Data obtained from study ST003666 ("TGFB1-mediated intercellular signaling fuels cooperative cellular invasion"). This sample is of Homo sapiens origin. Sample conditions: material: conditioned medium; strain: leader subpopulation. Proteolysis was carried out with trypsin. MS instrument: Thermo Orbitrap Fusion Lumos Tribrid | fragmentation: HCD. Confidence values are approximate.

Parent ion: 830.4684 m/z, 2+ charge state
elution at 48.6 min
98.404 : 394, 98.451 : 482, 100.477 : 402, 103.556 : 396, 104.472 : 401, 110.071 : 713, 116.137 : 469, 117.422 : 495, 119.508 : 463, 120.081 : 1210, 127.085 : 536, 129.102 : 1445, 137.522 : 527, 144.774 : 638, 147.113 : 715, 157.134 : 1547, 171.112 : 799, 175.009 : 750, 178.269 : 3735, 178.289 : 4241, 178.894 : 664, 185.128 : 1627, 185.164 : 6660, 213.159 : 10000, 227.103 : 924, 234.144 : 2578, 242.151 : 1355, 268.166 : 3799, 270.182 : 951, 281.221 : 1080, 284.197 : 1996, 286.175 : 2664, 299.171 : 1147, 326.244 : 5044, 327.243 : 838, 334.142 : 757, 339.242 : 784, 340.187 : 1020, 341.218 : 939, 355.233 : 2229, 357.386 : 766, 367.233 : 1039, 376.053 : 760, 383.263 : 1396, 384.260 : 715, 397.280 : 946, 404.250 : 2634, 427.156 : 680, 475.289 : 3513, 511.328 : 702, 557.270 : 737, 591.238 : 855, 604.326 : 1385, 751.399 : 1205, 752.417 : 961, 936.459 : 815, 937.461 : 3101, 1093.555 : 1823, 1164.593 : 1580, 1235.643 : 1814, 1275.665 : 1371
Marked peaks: y1 147.113, y2 234.144, y4 404.250, y5 475.289, y6 604.326, y7 751.399, y9 937.461, y11 1093.555, y12 1164.593, b2 213.159, b3 326.244, y1-H2O 129.102, a2 185.164, int VA 171.112, int VAA 242.151, int IVA 284.197, int VAAG 299.171, int GEF 334.142, int IVAA 355.233, int LIVA 397.280, immonium F 120.081
Assignment: VLIVAAGVGEFEAGISK
P(correct): 99%
Mods: none
Matched intensity: 54%
Bond coverage: 11 of 16
Neutral mass: 1658.922 Da
Residues whose order the peaks leave open: V1-L2, V4-A5, G7-V8, G9-E10, G14-I15